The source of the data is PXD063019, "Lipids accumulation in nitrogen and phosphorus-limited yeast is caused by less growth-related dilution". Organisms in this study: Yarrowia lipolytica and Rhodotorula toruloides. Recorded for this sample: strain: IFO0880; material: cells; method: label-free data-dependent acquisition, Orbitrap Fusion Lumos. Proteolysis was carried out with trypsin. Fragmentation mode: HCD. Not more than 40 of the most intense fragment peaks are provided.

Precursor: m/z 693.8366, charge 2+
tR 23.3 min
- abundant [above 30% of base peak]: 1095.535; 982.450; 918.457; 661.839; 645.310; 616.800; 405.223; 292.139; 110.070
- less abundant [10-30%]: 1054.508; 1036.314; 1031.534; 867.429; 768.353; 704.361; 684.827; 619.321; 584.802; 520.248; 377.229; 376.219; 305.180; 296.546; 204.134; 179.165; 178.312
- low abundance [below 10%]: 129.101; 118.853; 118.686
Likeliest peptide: PGHIDVSM(+15.99)SAATGK (confidence 0.99)
Calculated mass: 1385.6609 Da; Precursor mass error: -1.6 ppm; Share of listed intensity explained: 89%; Backbone bonds with an ion: 9 of 13; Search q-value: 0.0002; Measured neutral mass: 1385.659 Da
Fragment matches: 661.839 = precursor-CH4SO^2 | 616.800 = y12^2 | 982.450 = y10 | 292.139 = b3 | 1095.535 = y11 | 110.070 = imm(H) | 405.223 = b4 | 918.457 = y10-CH4SO | 645.310 = y13^2 | 684.827 = precursor-H2O^2 | 768.353 = y8 | 204.134 = y2 | 867.429 = y9 | 305.180 = y3 | 377.229 = a4 | 520.248 = b5 | 1031.534 = y11-CH4SO | 584.802 = y12-CH4SO^2 | 376.219 = y4 | 619.321 = b6 | 704.361 = y8-CH4SO | 129.101 = y1-H2O